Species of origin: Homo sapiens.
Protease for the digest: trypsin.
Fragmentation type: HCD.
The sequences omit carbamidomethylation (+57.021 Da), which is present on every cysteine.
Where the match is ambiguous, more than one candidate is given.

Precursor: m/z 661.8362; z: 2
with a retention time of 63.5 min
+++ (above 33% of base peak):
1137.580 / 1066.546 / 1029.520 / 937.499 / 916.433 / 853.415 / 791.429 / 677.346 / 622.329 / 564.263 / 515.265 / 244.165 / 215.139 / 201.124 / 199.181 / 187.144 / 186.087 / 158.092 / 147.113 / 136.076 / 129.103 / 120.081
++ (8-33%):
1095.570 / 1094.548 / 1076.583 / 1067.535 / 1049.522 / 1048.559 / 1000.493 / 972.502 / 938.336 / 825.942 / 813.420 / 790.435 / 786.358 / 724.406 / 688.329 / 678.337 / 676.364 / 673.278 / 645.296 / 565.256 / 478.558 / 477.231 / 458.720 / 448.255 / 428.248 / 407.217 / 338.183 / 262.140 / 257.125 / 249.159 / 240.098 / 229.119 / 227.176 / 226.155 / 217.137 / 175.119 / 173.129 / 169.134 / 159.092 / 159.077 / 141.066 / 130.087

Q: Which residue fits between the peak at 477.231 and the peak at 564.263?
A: Gap of 87.032 observed, consistent with residue mass 87.032 for serine (S).

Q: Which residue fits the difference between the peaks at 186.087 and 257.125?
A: The spacing of 71.038 matches alanine (A), whose residue mass is 71.037.

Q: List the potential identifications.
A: NAAQ[Deamidated]FLLSTNDK (confidence 99%)

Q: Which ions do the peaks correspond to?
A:
147.11 y1+
262.14 y2+
477.23 y4+
564.26 y5+
677.35 y6+
790.44 y7+
937.50 y8+
1066.55 y9+
1137.58 y10+
186.09 b2+
257.13 b3+
129.10 y1-H2O+
130.09 y1-NH3+
1049.52 y9-NH3+
240.10 b3-NH3+
158.09 a2+
120.08 imm(F)

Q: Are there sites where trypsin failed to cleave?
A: No, none.

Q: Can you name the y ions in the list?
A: y1, y2, y4, y5, y6, y7, y8, y9 and y10.

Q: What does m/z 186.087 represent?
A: m/z 186.087 represents b2+, namely the first 2 residues (NA), charge 1+.